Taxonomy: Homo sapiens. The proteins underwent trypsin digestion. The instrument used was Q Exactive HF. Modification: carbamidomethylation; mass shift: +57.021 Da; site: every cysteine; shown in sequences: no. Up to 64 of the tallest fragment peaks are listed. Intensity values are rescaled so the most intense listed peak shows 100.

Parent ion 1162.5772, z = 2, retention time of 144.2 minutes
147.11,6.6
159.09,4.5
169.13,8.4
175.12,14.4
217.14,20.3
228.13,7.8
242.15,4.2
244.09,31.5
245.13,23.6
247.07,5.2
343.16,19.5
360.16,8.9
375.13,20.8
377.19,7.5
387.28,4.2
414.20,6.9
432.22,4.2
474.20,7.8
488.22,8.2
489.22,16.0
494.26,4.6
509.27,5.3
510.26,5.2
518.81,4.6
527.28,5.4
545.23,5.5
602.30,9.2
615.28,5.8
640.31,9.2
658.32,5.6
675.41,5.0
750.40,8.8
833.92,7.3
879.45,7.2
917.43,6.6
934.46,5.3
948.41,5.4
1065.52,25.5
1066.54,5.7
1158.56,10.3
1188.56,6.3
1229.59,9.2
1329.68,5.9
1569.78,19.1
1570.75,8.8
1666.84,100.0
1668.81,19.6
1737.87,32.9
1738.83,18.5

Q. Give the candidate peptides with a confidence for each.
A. LMDQVAPPMYIWEQLASGFK
Confidence: 99%
Other candidates: none

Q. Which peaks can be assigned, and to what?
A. 147.11 y1 | 159.09 W immonium | 217.14 a2 | 228.13 QV internal | 242.15 QL internal | 244.09 DQ internal | 245.13 b2 | 247.07 MD internal | 343.16 DQV internal | 360.16 b3 | 375.13 MDQ internal | 414.20 DQVA internal | 474.20 MDQV internal | 488.22 b4 | 489.22 PPMY internal | 509.27 y5 | 602.30 PPMYI internal | 640.31 b6-H2O | 658.32 b6 | 750.40 y7 | 833.92 y14++ | 879.45 y8 | 1065.52 y9 | 1569.78 y13 | 1666.84 y14 | 1737.87 y15

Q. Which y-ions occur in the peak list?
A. y1, y5, y7, y8, y9, y13, y14 and y15.